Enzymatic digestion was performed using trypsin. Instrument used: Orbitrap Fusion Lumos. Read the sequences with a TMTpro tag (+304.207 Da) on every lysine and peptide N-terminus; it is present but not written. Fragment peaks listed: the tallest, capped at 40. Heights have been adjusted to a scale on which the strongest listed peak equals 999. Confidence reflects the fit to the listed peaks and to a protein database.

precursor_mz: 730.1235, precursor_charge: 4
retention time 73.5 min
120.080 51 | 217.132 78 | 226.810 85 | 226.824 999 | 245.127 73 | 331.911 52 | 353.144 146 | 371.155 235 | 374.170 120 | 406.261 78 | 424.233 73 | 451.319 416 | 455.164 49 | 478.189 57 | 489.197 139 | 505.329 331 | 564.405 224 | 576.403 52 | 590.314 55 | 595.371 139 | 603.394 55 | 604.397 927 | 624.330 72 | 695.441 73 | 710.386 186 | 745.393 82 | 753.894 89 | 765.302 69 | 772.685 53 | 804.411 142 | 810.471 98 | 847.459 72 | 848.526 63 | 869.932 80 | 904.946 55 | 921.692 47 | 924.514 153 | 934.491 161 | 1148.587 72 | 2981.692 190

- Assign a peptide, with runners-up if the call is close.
  TVVPFEDSMTSTAVDVSHDGSK
Confidence: 99%

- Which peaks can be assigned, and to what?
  [(451.319, "y1"), (595.371, "y3"), (847.459, "y5"), (424.233, "y5 2+"), (934.491, "y6"), (1148.587, "y8"), (624.330, "y9 2+"), (753.894, "y12 2+"), (804.411, "y13 2+"), (869.932, "y14 2+"), (406.261, "b1"), (505.329, "b2"), (604.397, "b3"), (848.526, "b5"), (576.403, "a3"), (217.132, "internal PF-CO"), (245.127, "internal PF"), (374.170, "internal PFE"), (489.197, "internal PFED"), (120.080, "Imm-F")]

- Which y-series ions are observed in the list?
  y1, y3, y5, y6, y8, y9, y12, y13 and y14.